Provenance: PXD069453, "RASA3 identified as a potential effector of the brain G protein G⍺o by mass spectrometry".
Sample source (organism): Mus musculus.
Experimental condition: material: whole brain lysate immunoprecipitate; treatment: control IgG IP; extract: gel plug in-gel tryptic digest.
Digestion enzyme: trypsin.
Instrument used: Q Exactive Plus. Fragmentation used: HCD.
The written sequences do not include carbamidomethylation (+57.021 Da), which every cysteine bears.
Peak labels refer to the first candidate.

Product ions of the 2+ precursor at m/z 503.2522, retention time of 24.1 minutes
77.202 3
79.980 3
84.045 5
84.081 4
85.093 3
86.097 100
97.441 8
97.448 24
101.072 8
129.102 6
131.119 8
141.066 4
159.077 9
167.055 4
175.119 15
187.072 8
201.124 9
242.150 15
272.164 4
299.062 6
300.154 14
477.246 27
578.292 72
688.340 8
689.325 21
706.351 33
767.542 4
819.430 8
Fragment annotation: 84.045 -> Imm-Q-NH3 | 86.097 -> Imm-L/I | 101.072 -> Imm-Q | 159.077 -> a2 | 175.119 -> y1 | 187.072 -> b2 | 242.150 -> internal LQ | 272.164 -> a3 | 300.154 -> b3 | 477.246 -> y4 | 578.292 -> y5 | 688.340 -> y6-H2O | 689.325 -> y6-NH3 | 706.351 -> y6 | 819.430 -> y7
Match: ADLQTSSQR (99%)
Mods: none
Formula: C39H68N14O17
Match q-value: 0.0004
Taxon: Mus musculus
Observed mass: 1004.490 Da